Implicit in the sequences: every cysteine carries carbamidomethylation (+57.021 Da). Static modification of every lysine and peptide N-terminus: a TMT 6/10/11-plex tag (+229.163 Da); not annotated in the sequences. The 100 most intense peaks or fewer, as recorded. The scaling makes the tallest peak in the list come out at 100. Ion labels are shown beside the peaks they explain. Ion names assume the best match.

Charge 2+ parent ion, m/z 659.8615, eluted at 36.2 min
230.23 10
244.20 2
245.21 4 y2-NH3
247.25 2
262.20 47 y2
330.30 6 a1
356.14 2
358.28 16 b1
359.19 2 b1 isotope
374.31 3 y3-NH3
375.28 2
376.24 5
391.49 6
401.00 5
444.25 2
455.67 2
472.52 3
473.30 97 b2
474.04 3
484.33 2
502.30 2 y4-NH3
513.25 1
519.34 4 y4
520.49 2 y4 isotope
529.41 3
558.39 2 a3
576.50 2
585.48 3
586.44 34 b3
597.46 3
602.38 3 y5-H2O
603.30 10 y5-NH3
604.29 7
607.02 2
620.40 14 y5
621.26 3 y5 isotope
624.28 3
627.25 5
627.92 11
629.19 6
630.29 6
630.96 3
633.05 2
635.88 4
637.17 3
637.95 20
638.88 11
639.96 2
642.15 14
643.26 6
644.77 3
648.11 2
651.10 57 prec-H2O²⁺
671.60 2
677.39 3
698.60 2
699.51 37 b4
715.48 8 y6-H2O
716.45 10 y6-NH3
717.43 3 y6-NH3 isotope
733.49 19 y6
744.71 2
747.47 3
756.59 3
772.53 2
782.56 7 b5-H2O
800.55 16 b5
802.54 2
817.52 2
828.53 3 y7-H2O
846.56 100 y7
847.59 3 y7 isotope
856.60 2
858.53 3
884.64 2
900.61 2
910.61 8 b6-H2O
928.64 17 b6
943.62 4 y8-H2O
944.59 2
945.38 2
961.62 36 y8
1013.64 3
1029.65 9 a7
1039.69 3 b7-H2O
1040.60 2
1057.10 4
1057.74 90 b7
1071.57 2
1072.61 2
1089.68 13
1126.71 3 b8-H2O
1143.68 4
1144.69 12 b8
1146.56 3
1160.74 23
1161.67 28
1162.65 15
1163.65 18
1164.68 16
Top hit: QDILTQESR - 99%
Chemical formula: C52[13C]4H96N15[15N]O20 | Monoisotopic mass: 1317.7091 Da | Precursor error: -0.5 ppm | Matched intensity: 67% | Backbone bonds with an ion: 8 of 8 | Taxon: Homo sapiens | Measured neutral mass: 1317.708 Da | Order taken from the database: none

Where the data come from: Origin (species): Homo sapiens. Recorded for this sample: run type: fraction series; strain: Jurkat; material: cells; health: T-cell acute lymphoblastic leukemia cell line; time: 4 hours; tmt channels: vehicle (DMSO) x3, ALV1 1 µM, ALV2 1 µM; fraction: 13. Digestion protease: trypsin. Instrument and fragmentation method: Orbitrap Fusion Lumos, CID. MS2 resolution: low (0.5 m/z tolerance).